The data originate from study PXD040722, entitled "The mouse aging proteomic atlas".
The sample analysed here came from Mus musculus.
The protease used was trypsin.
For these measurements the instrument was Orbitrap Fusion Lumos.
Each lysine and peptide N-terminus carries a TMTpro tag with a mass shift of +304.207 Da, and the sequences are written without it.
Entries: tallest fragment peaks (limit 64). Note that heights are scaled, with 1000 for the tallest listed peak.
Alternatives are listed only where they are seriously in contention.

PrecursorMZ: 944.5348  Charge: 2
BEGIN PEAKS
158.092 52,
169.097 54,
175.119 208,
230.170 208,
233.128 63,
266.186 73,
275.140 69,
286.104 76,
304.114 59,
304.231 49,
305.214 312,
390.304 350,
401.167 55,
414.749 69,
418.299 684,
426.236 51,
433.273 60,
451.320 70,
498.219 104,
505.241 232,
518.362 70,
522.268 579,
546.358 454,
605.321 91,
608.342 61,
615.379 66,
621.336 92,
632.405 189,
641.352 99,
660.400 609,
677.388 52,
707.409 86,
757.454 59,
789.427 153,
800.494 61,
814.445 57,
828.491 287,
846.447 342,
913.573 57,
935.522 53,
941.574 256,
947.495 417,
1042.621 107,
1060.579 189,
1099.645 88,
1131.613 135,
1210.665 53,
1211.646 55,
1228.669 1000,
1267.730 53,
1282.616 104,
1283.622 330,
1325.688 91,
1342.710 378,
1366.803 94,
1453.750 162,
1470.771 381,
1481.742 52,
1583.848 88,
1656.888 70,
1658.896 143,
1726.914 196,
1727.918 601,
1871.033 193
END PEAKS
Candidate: LQNPAITGPAVPYSR (confidence 99%)
Formula: C79[13C]7H139N21[15N]2O24
Error: +0.6 ppm
Share of listed intensity explained: 72%
Bonds covered: 11 of 14
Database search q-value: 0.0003
Taxon: Mus musculus
Neutral mass: 1887.055 Da
Fragment matches: 1228.669 = y12, 418.299 = b1, 660.400 = b3, 522.268 = y4, 546.358 = b2, 947.495 = y9, 1470.771 = y14, 1342.710 = y13, 390.304 = a1, 846.447 = y8, 305.214 = tag ion, 828.491 = b5, 941.574 = b6, 505.241 = y4-NH3, 175.119 = y1, 1060.579 = y10, 632.405 = a3, 1453.750 = y14-NH3, 789.427 = y7, 1131.613 = y11, 1042.621 = b7, 1366.803 = b11, 621.336 = y5, 1325.688 = y13-NH3, 1099.645 = b8, 518.362 = a2, 800.494 = a5, 757.454 = b4, 913.573 = a6, 1211.646 = y12-NH3, 169.097 = int PA, 1267.730 = b10, 935.522 = precursor-H2O(2+), 1210.665 = y12-H2O, 158.092 = y1-NH3